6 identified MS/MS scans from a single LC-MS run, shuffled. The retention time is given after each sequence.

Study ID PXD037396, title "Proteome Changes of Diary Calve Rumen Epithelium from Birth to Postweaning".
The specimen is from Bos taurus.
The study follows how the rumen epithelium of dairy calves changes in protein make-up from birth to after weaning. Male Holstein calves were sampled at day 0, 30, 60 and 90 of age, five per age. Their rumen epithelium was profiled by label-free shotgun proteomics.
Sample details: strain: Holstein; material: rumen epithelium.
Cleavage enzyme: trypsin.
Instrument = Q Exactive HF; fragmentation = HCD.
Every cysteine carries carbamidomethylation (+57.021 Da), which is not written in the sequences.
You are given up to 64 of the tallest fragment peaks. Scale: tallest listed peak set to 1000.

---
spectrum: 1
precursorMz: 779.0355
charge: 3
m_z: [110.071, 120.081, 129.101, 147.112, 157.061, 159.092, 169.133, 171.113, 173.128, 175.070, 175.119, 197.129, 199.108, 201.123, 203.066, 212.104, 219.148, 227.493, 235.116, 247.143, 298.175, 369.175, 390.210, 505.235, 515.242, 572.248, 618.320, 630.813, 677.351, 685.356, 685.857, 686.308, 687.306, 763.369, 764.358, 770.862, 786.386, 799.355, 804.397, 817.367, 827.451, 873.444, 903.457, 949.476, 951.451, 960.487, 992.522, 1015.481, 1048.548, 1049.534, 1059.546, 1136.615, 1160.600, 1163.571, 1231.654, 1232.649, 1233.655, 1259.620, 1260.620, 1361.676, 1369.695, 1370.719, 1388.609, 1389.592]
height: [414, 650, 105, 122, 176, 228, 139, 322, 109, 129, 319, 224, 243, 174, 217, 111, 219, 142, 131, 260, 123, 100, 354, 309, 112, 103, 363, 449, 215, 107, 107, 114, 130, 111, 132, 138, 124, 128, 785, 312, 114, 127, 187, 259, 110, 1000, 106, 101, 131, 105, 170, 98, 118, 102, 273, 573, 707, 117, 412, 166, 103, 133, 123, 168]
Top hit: VASEQSSQPTCTVGVWIDAGSR - 99%
Fragment matches: 175.12 (y1 +R); 390.21 (y4 +AGS); 505.24 (y5 +D); 618.32 (y6 +I); 804.40 (y7 +W); 903.46 (y8 +V); 960.49 (y9 +G); 1059.55 (y10 +V); 1160.60 (y11 +T); 171.11 (b2 +VA); 515.24 (b5 +SEQ); 817.37 (b8 +SSQ); 1015.48 (b10 +PT); 786.39 (y7-H2O); 369.18 (b4-H2O); 799.36 (b8-H2O); 159.09 (W immonium)
Likely also present: VPTPDVSVVDLTCR (2+, m/z 779.40): 197.13 (b2); 298.18 (b3); 763.37 (y6); 949.48 (y8); 1048.55 (y9); 1163.57 (y10); 1260.62 (y11); 1361.68 (y12)
tR = 42.7 min

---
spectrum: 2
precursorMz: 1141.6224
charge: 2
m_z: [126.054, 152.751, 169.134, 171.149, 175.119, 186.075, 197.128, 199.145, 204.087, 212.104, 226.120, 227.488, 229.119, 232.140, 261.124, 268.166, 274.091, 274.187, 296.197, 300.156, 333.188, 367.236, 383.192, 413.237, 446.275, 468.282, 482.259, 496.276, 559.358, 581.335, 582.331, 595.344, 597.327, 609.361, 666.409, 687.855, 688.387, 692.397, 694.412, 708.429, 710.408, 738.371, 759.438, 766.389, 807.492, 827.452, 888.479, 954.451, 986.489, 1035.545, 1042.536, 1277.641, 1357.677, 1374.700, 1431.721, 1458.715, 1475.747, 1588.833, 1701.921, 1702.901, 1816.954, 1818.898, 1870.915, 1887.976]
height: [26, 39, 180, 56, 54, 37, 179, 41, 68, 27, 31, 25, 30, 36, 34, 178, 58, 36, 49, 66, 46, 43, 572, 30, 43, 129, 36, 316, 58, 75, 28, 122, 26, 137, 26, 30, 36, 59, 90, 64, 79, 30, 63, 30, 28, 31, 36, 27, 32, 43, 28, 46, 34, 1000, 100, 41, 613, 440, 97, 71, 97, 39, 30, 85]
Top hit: VVPVADIITPNQFEAELLTGR - 99%
Fragment matches: 175.12 (y1 +R); 232.14 (y2 +G); 333.19 (y3 +T); 446.28 (y4 +L); 559.36 (y5 +L); 688.39 (y6 +E); 759.44 (y7 +A); 888.48 (y8 +E); 1035.55 (y9 +F); 1277.64 (y11 +NQ); 1374.70 (y12 +P); 687.86 (y12^2+); 1475.75 (y13 +T); 738.37 (y13^2+); 1588.83 (y14 +I); 1701.92 (y15 +I); 1816.95 (y16 +D); 1887.98 (y17 +A); 199.15 (b2 +VV); 296.20 (b3 +P); 581.34 (b6 +VAD); 694.41 (b7 +I); 807.49 (b8 +I); 1357.68 (y12-NH3); 1458.72 (y13-NH3); 171.15 (a2); 169.13 (internal VP-CO); 197.13 (internal VP); 212.10 (internal PN); 229.12 (internal DI); 268.17 (internal PVA); 300.16 (internal ADI); 367.24 (internal VPVA); 383.19 (internal PVAD); 413.24 (internal ADII); 496.28 (internal PVADI); 609.36 (internal PVADII)
tR = 54.5 min

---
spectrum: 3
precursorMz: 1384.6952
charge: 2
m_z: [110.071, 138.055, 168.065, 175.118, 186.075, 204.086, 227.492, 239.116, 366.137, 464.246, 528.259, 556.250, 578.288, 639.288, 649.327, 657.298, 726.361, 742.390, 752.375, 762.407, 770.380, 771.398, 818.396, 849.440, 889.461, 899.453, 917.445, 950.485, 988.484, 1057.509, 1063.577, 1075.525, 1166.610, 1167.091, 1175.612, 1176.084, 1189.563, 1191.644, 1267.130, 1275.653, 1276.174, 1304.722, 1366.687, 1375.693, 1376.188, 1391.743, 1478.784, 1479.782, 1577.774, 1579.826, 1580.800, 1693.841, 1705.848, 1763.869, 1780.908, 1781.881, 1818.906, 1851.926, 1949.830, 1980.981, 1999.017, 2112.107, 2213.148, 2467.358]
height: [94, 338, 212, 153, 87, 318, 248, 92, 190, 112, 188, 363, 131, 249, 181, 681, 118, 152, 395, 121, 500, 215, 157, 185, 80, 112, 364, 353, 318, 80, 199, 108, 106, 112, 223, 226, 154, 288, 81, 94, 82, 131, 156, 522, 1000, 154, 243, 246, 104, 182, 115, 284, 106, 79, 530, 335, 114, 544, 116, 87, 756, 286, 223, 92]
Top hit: FAAEHTIFASNTSSLQITSLANSTTR - 99%
Fragment matches: 175.12 (y1 +R); 464.25 (y4 +STT); 578.29 (y5 +N); 649.33 (y6 +A); 762.41 (y7 +L); 849.44 (y8 +S); 950.49 (y9 +T); 1063.58 (y10 +I); 1191.64 (y11 +Q); 1304.72 (y12 +L); 1391.74 (y13 +S); 1478.78 (y14 +S); 1579.83 (y15 +T); 1693.84 (y16 +N); 1780.91 (y17 +S); 1851.93 (y18 +A); 1999.02 (y19 +F); 2112.11 (y20 +I); 2213.15 (y21 +T); 1175.61 (y22^2+ +H); 1275.65 (y24^2+ +AE); 556.25 (b5); 657.30 (b6 +T); 770.38 (b7 +I); 917.45 (b8 +F); 988.48 (b9 +A); 1075.53 (b10 +S); 1189.56 (b11 +N); 1577.77 (b15); 1705.85 (b16 +Q); 1818.91 (b17 +I); 1763.87 (y17-NH3); 1980.98 (y19-H2O); 1166.61 (y22-H2O^2+); 1167.09 (y22-NH3^2+); 1267.13 (y24-NH3^2+); 639.29 (b6-H2O); 752.38 (b7-H2O); 899.45 (b8-H2O); 1057.51 (b10-H2O); 528.26 (a5); 742.39 (a7); 889.46 (a8); 1375.69 (precursor-H2O^2+); 1376.19 (precursor-NH3^2+); 239.12 (internal HT); 110.07 (H immonium); 1479.78 (y14 isotope)
tR = 47.7 min

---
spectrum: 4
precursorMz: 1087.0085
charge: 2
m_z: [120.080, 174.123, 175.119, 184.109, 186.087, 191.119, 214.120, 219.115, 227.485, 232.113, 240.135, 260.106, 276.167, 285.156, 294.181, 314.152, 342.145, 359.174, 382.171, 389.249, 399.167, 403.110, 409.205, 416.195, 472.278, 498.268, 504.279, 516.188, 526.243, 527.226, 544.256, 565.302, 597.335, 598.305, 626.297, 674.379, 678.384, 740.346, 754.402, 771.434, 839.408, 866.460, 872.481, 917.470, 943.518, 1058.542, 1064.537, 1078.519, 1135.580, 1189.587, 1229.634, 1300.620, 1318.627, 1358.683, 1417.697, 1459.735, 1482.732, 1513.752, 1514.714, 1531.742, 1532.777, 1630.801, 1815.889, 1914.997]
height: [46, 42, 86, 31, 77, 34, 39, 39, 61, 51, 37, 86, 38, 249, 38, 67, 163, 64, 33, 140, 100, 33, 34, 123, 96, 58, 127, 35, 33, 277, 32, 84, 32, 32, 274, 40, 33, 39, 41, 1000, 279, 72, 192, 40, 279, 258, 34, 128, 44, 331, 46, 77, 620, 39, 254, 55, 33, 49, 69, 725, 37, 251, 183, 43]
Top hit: (-17.03)-QM(+15.99)VGQVNVEMDATPGIDLTR - 90%
Fragment matches: 175.12 (y1 +R); 276.17 (y2 +T); 389.25 (y3 +L); 504.28 (y4 +D); 674.38 (y6 +GI); 771.43 (y7 +P); 872.48 (y8 +T); 943.52 (y9 +A); 1058.54 (y10 +D); 1189.59 (y11 +M); 1318.63 (y12 +E); 1417.70 (y13 +V); 1531.74 (y14 +N); 1630.80 (y15 +V); 1815.89 (y17 +GQ); 754.40 (y7-NH3); 1300.62 (y12-H2O); 1514.71 (y14-NH3); 186.09 (internal GQ); 214.12 (internal VN); 285.16 (internal VGQ)
tR = 53.6 min

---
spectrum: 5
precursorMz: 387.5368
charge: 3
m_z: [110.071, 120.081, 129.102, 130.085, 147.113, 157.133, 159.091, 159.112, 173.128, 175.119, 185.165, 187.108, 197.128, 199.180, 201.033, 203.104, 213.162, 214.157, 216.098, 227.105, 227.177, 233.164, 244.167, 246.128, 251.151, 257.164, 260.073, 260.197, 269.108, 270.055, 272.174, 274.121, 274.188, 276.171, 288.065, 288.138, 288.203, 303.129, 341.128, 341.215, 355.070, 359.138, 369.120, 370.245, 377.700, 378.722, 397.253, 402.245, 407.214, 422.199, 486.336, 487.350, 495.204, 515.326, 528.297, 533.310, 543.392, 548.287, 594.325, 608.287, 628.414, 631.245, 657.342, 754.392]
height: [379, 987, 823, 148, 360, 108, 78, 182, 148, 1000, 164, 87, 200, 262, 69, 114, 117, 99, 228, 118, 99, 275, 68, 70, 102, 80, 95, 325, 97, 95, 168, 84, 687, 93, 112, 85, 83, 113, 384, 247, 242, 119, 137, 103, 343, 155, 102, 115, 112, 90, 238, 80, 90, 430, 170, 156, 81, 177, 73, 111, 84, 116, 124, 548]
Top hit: FKMPEMHLK - 99%
Fragment matches: 147.11 (y1 +K); 260.20 (y2 +L); 397.25 (y3 +H); 528.30 (y4 +M); 657.34 (y5 +E); 754.39 (y6 +P); 377.70 (y6^2+); 276.17 (b2 +FK); 407.21 (b3 +M); 129.10 (y1-H2O); 130.09 (y1-NH3); 495.20 (internal PEMH); 608.29 (internal PEMHL); 110.07 (H immonium); 120.08 (F immonium)
tR = 29.5 min

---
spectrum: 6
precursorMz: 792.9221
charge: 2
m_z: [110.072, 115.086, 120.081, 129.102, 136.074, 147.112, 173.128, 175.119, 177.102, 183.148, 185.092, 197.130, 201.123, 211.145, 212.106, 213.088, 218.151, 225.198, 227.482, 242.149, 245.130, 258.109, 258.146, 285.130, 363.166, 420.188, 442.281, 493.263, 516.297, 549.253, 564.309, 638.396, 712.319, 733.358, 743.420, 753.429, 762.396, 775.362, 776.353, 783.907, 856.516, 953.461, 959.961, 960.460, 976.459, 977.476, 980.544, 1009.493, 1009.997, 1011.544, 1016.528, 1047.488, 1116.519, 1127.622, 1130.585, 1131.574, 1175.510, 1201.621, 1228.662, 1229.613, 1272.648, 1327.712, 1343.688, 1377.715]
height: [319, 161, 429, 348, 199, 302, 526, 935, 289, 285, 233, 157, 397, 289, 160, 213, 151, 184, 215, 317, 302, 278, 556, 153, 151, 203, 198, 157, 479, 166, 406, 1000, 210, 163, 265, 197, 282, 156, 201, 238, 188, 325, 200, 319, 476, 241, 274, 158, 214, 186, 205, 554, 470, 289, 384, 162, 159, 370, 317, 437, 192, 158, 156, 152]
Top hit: QEVTFNLDPVPVAR - 99%
Fragment matches: 175.12 (y1 +R); 442.28 (y4 +PVA); 638.40 (y6 +PV); 753.43 (y7 +D); 980.54 (y9 +NL); 1127.62 (y10 +F); 564.31 (y10^2+); 1228.66 (y11 +T); 1327.71 (y12 +V); 258.11 (b2 +QE); 783.91 (precursor-H2O^2+); 363.17 (internal TFN); 120.08 (F immonium)
Likely also present: SLGVLYLQYGDETK (2+, m/z 793.41): 147.11 (y1); 201.12 (b2); 258.15 (b3); 549.25 (y5); 953.46 (y8); 1116.52 (y9)
tR = 46.8 min